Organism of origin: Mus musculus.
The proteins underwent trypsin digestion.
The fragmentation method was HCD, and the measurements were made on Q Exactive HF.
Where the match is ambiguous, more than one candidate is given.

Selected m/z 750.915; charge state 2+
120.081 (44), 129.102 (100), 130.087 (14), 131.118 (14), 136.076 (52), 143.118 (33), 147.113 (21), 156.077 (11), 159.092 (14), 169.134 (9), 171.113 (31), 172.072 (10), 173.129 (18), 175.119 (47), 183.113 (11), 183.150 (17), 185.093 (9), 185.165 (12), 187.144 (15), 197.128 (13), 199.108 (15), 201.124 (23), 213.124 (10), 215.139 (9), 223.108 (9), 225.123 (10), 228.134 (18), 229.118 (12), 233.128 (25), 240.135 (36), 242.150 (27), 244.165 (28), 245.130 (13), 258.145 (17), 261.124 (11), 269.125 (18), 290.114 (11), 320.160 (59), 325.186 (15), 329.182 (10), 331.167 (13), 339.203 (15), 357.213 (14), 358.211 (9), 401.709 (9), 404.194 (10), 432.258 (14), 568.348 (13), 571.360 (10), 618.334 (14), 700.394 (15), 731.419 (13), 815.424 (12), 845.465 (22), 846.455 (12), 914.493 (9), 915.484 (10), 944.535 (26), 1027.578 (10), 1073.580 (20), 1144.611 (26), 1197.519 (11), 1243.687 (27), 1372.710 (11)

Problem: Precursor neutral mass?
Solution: A neutral mass of 1499.815 Da follows from (m/z − 1.00728) × 2.

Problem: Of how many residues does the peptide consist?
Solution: 13 residues long.

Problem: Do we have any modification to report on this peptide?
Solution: Negative.

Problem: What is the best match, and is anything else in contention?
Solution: KEVAEVNLWGTVR
Probability correct: 99%

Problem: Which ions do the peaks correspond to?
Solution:
| m/z | ion |
|---|---|
| 159.092 | W immonium |
| 175.119 | y_1 |
| 240.135 | b_2-18 |
| 258.145 | b_2 |
| 339.203 | b_3-18 |
| 357.213 | b_3 |
| 358.211 | y_3-17 |
| 432.258 | y_4 |
| 618.334 | y_5 |
| 731.419 | y_6 |
| 845.465 | y_7 |
| 944.535 | y_8 |
| 1073.580 | y_9 |
| 1144.611 | y_10 |
| 1243.687 | y_11 |
| 1372.710 | y_12 |

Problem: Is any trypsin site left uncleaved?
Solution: Cleavage was missed after K1, for a total of 1.

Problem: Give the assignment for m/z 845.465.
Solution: m/z 845.465: y_7, the last 7 residues (NLWGTVR), charge 1+.

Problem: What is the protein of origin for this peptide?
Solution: D-beta-hydroxybutyrate dehydrogenase, mitochondrial (Bdh1, Q80XN0), residues 162 to 174.